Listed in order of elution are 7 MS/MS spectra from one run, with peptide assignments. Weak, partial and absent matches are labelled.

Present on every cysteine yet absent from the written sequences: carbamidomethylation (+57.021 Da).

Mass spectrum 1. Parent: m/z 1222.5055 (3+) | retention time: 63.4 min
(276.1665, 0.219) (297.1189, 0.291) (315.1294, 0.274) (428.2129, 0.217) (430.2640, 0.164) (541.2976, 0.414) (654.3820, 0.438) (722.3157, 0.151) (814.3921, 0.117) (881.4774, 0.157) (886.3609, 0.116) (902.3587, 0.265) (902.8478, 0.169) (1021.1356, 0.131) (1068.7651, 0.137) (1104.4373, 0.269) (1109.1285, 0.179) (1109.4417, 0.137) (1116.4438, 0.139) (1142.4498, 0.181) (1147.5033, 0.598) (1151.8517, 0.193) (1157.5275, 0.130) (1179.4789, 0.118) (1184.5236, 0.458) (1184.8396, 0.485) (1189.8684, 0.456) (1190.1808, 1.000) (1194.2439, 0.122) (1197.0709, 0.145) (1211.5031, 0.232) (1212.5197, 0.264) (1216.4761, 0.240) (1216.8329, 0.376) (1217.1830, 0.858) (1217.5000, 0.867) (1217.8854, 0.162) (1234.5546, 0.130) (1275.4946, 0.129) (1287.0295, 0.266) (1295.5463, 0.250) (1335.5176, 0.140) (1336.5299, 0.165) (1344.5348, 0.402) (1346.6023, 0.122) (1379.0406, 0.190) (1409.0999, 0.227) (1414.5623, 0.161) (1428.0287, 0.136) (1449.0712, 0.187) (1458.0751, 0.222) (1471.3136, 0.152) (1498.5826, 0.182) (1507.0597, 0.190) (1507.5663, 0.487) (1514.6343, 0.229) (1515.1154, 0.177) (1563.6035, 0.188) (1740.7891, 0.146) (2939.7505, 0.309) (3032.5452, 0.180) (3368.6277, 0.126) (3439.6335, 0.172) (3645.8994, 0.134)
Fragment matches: {"276.1665": "y2", "297.1189": "int(EGQ-H2O)", "315.1294": "int(EGQ)", "428.2129": "int(IEGQ)", "541.2976": "b5", "654.3820": "b6", "722.3157": "y6", "881.4774": "b9-H3PO4", "902.3587": "y16^2+", "1147.5033": "y10", "1216.8329": "p-NH3^3+", "1217.5000": "y11-NH3", "1335.5176": "y25-NH3^2+"}
Top candidate: LIEGQISAS(+79.97)PASEEAGQNGHHAS(+79.97)SPQAEEMGETR [tentative, 55%]; else LIEGQISAS(+79.97)PASEEAGQNGHHASS(+79.97)PQAEEMGETR [doubtful, 15%]; else LIEGQISASPAS(+79.97)EEAGQNGHHAS(+79.97)SPQAEEMGETR [doubtful, 10%]; else LIEGQIS(+79.97)ASPASEEAGQNGHHAS(+79.97)SPQAEEMGETR [doubtful, 5%]

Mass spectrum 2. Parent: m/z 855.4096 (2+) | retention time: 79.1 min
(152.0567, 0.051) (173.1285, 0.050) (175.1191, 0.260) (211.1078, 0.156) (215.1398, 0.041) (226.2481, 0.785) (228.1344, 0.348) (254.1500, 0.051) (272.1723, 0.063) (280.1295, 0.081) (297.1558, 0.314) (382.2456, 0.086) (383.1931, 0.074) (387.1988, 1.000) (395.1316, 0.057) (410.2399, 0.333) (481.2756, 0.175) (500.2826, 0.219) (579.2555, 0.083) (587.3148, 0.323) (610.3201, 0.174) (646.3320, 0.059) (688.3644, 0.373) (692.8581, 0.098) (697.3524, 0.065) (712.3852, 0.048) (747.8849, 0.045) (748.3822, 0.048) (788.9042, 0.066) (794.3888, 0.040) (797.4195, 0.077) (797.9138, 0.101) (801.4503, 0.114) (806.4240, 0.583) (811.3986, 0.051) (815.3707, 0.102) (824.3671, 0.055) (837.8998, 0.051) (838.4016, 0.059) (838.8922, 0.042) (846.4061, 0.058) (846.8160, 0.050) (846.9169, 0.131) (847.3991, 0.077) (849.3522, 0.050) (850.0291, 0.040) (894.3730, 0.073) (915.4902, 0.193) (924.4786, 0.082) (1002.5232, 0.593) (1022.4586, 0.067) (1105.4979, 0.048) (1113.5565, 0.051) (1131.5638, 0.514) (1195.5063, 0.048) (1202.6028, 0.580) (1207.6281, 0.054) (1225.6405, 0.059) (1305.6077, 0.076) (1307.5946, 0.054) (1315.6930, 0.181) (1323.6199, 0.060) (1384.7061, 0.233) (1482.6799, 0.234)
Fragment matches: {"175.1191": "y1", "211.1078": "b2-NH3", "215.1398": "int(LT)", "228.1344": "b2", "297.1558": "b3-H3PO4", "387.1988": "y3", "395.1316": "b3", "410.2399": "b4-H3PO4", "481.2756": "b5-H3PO4", "500.2826": "y4", "579.2555": "b5", "587.3148": "y5", "610.3201": "b6-H3PO4", "688.3644": "y6", "692.8581": "y13-H3PO4^2+", "697.3524": "b7-H3PO4", "801.4503": "y7", "806.4240": "p-H3PO4^2+", "811.3986": "b8-H3PO4", "846.4061": "p-H2O^2+", "915.4902": "y8", "924.4786": "b9-H3PO4", "1002.5232": "y9", "1022.4586": "b9", "1105.4979": "b10-H2O", "1113.5565": "y10-H2O", "1131.5638": "y10", "1202.6028": "y11", "1225.6405": "b12-H3PO4", "1305.6077": "b12-H2O", "1315.6930": "y12", "1323.6199": "b12", "1384.7061": "y13-H3PO4", "1482.6799": "y13"}
Top candidate: VQS(+79.97)LAESNLTSLPDR [confident, 99%]
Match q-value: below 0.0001

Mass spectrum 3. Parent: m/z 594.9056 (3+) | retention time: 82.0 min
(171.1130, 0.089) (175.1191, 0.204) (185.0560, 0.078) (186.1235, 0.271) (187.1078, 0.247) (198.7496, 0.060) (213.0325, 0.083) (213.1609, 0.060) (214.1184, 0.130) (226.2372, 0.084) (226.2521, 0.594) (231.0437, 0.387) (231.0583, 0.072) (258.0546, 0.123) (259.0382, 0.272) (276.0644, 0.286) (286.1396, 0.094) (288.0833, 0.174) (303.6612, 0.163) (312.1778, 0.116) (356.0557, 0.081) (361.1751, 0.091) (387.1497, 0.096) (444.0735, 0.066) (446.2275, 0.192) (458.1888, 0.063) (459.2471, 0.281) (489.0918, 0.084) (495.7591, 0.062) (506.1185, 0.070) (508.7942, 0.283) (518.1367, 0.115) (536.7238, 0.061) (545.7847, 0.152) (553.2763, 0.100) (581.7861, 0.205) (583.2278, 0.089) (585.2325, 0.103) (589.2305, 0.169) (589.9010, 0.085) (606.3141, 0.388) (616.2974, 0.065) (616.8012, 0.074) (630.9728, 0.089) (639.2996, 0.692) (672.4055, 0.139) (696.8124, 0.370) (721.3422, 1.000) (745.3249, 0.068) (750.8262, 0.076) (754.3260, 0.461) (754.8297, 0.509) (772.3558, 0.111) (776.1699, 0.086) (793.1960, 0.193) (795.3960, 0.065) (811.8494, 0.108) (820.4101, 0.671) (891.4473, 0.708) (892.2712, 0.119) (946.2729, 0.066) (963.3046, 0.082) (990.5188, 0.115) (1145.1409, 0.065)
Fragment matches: {"175.1191": "y1", "286.1396": "int(ADV)", "303.6612": "y4^2+", "312.1778": "y2", "446.2275": "y7^2+", "459.2471": "y3", "589.2305": "p-NH3^3+", "606.3141": "y4", "616.2974": "y11-NH3^2+", "616.8012": "y11-NH3^2+ isotope", "820.4101": "y6", "891.4473": "y7", "946.2729": "b9-NH3", "963.3046": "b9"}
Top candidate: T(+79.97)ADS(+79.97)RSGGADVFFHR [doubtful, 30%]; else T(+79.97)ADS(+79.97)RSGGAVDFFHR [doubtful, 25%]; else T(+79.97)ADSRS(+79.97)GGADVFFHR [doubtful, 20%]; else TADS(+79.97)RS(+79.97)GGADVFFHR [doubtful, 15%]

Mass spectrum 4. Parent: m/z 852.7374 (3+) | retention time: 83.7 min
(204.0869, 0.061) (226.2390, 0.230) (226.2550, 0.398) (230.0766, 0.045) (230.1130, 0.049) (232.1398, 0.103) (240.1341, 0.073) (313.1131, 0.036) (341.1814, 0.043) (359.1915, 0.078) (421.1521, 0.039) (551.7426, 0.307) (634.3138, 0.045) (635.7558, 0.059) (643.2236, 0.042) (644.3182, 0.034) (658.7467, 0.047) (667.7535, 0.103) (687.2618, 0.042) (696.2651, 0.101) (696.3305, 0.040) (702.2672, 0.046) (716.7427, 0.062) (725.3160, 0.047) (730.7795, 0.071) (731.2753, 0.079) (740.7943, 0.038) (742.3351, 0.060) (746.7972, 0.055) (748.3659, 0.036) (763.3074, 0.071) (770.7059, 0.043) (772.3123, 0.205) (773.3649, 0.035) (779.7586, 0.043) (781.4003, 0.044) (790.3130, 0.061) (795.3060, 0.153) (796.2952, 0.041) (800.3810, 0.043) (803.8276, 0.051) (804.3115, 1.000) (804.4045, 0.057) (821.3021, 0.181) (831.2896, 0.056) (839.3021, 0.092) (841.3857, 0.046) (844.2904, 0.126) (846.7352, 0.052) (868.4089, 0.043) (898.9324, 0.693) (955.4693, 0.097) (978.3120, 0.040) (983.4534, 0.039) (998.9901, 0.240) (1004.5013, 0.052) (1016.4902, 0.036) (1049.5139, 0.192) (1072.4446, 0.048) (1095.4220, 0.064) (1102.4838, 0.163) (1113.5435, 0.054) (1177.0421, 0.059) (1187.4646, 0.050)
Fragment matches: {"230.0766": "b2", "232.1398": "y2", "313.1131": "b3-H2O", "634.3138": "y6", "742.3351": "b7-H2O", "846.7352": "p-H2O^3+", "868.4089": "y8", "898.9324": "y17^2+", "955.4693": "y18^2+", "998.9901": "y19^2+", "1049.5139": "y20^2+", "1113.5435": "y21^2+"}
Top candidate: DNTQTSIPTRPSGFADSFTSVDGR [fairly confident, 90%]
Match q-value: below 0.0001

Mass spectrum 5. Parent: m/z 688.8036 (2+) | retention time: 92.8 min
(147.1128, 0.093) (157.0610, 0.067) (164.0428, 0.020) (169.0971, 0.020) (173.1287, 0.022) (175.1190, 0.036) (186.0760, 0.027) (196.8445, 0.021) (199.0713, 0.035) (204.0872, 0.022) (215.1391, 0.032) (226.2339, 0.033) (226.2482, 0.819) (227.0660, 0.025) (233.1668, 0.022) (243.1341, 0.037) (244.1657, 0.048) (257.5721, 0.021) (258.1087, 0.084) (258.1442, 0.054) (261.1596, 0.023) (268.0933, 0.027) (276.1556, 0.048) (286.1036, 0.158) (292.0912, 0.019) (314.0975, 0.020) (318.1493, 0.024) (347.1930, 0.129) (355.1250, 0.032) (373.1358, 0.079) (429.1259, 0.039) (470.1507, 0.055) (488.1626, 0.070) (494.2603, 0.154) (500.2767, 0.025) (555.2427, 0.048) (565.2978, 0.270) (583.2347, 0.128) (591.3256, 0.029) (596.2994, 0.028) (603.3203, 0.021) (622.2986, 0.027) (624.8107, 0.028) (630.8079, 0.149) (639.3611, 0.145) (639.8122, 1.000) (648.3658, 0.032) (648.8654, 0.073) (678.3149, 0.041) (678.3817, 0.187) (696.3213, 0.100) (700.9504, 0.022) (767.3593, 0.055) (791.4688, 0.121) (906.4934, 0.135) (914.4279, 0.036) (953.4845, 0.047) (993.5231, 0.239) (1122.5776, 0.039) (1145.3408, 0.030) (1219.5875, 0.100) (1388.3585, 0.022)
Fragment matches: {"147.1128": "y1", "157.0610": "b2-H3PO4", "258.1442": "y2-H2O", "276.1556": "y2", "286.1036": "b3-H3PO4", "347.1930": "y3", "373.1358": "b4-H3PO4", "488.1626": "b5-H3PO4", "494.2603": "y4", "565.2978": "y5", "596.2994": "y11-H3PO4^2+", "639.8122": "p-H3PO4^2+", "678.3817": "y6", "791.4688": "y7", "906.4934": "y8", "993.5231": "y9", "1122.5776": "y10"}
Top candidate: SS(+79.97)ESDLLAFAEK [fairly confident, 85%]; else S(+79.97)SESDLLAFAEK [doubtful, 15%]

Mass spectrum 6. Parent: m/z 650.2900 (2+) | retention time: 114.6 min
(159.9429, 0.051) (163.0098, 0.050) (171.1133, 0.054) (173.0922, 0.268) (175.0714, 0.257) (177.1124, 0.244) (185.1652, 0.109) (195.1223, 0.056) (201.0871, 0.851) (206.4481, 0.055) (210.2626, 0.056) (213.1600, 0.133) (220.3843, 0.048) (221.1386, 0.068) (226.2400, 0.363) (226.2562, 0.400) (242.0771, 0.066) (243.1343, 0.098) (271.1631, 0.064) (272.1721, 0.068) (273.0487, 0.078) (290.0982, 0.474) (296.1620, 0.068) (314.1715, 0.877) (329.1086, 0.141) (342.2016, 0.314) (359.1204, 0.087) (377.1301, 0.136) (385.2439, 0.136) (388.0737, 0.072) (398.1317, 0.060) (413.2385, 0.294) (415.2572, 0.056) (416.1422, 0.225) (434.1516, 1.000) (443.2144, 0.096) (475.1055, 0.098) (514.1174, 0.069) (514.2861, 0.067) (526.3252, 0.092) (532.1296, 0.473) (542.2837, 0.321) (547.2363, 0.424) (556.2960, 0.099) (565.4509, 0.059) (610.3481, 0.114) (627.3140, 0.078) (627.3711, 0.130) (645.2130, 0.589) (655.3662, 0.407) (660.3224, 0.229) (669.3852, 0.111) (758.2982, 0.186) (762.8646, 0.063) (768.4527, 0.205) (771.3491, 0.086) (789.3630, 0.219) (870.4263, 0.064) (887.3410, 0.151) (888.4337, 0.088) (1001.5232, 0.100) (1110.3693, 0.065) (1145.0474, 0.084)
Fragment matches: {"171.1133": "int(LG)", "173.0922": "a2", "175.0714": "y2-H3PO4", "185.1652": "int(LV-CO)", "201.0871": "b2", "213.1600": "int(LV)", "243.1343": "int(EL)", "273.0487": "y2", "290.0982": "y3-H3PO4", "296.1620": "b3-H2O", "314.1715": "b3", "342.2016": "int(ELV)", "377.1301": "y4-H3PO4", "385.2439": "a4", "388.0737": "y3", "413.2385": "b4", "434.1516": "y5-H3PO4", "475.1055": "y4", "514.1174": "y5-H2O", "514.2861": "a5", "532.1296": "y5", "542.2837": "b5", "547.2363": "y6-H3PO4", "627.3711": "a6", "645.2130": "y6", "655.3662": "b6", "660.3224": "y7-H3PO4", "758.2982": "y7", "768.4527": "b7", "789.3630": "y8-H3PO4", "887.3410": "y8", "888.4337": "y9-H3PO4", "1001.5232": "y10-H3PO4"}
Top candidate: AELVELLGSDSS(+79.97) [leaning, 80%]; else AELVELLGSDS(+79.97)S [doubtful, 15%]

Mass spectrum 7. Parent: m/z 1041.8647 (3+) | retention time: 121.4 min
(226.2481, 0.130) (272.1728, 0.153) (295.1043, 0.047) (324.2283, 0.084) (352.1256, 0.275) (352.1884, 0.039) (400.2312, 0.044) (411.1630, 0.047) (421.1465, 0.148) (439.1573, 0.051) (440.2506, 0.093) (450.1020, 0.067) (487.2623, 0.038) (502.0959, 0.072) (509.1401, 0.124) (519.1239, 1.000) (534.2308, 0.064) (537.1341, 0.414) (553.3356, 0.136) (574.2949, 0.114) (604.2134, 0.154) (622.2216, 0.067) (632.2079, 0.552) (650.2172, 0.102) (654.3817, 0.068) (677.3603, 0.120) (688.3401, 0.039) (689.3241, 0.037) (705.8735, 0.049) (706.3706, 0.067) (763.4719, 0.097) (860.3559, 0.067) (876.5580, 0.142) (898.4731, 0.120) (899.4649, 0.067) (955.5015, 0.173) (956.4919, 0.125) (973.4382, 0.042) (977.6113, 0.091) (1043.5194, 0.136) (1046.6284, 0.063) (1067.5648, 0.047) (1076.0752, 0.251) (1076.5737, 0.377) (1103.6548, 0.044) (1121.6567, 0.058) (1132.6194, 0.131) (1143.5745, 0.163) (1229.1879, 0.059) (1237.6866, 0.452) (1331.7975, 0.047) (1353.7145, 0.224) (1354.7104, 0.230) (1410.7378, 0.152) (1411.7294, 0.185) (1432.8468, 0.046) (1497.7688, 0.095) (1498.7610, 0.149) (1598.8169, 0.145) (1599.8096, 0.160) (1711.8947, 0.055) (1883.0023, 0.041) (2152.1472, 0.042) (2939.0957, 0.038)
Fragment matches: {"272.1728": "y2", "295.1043": "b3-H3PO4", "324.2283": "int(IPI)", "352.1256": "b4-H3PO4", "400.2312": "y4", "439.1573": "b5-H3PO4", "440.2506": "int(PATGL)", "450.1020": "b4", "487.2623": "y5", "509.1401": "a5", "519.1239": "b5-H2O", "537.1341": "b5", "553.3356": "int(PATGLI)", "574.2949": "y6", "622.2216": "a6", "632.2079": "b6-H2O", "650.2172": "b6", "677.3603": "y14^2+", "688.3401": "y7", "705.8735": "y15^2+", "706.3706": "y15^2+ isotope", "860.3559": "b8", "898.4731": "y9", "955.5015": "y10", "973.4382": "b9", "1067.5648": "y23-NH3^2+", "1076.0752": "y23^2+", "1076.5737": "y23^2+ isotope", "1132.6194": "y24^2+", "1143.5745": "y12", "1237.6866": "y26^2+", "1353.7145": "y14", "1354.7104": "y14 isotope", "1410.7378": "y15", "1411.7294": "y15 isotope", "1497.7688": "y16", "1498.7610": "y16 isotope", "1598.8169": "y17", "1599.8096": "y17 isotope", "1711.8947": "y18"}
Top candidate: (-17.03)-QNS(+79.97)GSIPILPATGLITSGPITSGPLNSSGAPR [confident, 99%]
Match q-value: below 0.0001

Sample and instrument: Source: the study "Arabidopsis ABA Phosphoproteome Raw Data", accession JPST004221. Organism(s): Arabidopsis thaliana. The sample: strain: Col-0; genotype: wild type; material: root; treatment: abscisic acid (ABA); dose: 50 µM; time: 0 min; extract: phosphopeptide enrichment (HAMMOC). Proteins were subjected to digestion with trypsin. The spectra come from Q Exactive, and fragmentation was by HCD.